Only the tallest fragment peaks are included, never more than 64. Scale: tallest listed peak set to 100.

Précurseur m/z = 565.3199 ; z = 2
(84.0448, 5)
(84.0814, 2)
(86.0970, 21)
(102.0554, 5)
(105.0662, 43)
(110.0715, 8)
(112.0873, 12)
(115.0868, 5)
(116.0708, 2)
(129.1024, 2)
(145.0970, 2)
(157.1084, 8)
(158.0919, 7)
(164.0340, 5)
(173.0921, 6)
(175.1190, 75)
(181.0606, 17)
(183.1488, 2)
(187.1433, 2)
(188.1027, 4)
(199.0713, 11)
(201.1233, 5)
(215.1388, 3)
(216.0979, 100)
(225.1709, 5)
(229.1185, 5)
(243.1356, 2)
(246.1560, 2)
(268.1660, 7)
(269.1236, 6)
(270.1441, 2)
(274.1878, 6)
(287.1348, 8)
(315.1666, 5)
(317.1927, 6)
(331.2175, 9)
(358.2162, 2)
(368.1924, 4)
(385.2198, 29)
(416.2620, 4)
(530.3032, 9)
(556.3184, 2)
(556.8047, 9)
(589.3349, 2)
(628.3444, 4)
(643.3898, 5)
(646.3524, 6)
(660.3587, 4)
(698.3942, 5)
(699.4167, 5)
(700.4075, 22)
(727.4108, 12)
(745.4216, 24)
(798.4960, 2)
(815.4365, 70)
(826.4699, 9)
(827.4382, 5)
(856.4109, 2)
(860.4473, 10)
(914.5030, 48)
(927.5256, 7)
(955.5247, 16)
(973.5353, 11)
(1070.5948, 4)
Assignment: RIDVGSVVER
Estimated confidence: 99%
Modifications: none | Elemental formula: C47H84N16O16 | Calculated mass: 1128.6251 Da | Explained intensity: 38% | Bonds covered: 8 of 9 | Order not fixed by the main ion series: V8-E9
Peaks accounted for: Imm-E-H2O at 84.0448; Imm-L/I at 86.0970; Imm-E at 102.0554; Imm-R-NH3 at 112.0873; y1-H2O at 157.1084; y1-NH3 at 158.0919; y1 at 175.1190; y2-NH3 at 287.1348; y6-NH3 2+ at 315.1666; b3-NH3 at 368.1924; b3 at 385.2198; precursor-H2O 2+ at 556.3184; precursor-NH3 2+ at 556.8047; y5 at 589.3349; b6 at 628.3444; y6 at 646.3524; a7 at 699.4167; b7 at 727.4108; y7 at 745.4216; y8 at 860.4473; a9 at 927.5256; b9 at 955.5247; y9 at 973.5353

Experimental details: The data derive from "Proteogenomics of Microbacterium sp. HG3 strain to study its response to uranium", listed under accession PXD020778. The sample derives from Microbacterium sp. Sample details: strain: HG3. Peptides were generated by digestion with trypsin. Instrument of acquisition: Q Exactive HF.